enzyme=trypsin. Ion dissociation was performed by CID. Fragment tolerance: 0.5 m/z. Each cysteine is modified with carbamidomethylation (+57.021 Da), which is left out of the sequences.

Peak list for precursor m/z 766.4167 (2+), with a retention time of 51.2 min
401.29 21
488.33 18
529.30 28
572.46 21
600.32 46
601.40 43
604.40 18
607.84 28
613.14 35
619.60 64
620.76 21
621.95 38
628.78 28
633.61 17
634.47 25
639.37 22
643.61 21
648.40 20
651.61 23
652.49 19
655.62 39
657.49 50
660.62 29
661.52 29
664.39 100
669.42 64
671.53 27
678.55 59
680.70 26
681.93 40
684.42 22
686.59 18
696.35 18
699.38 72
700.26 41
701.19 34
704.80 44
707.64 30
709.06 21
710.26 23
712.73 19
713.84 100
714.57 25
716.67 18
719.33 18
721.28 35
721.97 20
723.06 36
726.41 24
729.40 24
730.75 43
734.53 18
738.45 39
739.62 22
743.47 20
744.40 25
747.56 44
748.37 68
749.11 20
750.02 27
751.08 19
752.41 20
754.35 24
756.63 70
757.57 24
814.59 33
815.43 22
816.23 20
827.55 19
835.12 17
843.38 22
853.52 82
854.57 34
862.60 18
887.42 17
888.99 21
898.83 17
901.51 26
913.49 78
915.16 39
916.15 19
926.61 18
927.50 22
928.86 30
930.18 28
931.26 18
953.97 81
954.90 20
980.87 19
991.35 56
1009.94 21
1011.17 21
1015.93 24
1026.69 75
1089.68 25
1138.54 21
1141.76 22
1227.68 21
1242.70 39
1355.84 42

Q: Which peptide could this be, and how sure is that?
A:
1. AKTGEIVDVIDTIAS (almost certain)

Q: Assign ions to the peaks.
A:
* 572.46 = a6+
* 600.32 = b6+
* 619.60 = y6+
* 620.76 = y6+ iso1
* 699.38 = b7+
* 700.26 = b7+ iso1
* 814.59 = b8+
* 815.43 = b8+ iso1
* 913.49 = b9+
* 1026.69 = b10+
* 1141.76 = b11+
* 1242.70 = b12+
* 1355.84 = b13+

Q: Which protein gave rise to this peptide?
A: Uncharacterized protein YtzB (ytzB, O32065), residues 91 to 105.

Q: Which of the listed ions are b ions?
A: b6, b7, b8, b9, b10, b11, b12 and b13.

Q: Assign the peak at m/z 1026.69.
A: m/z 1026.69 is identified as b10+, representing the first 10 residues (AKTGEIVDVI), charge 1+.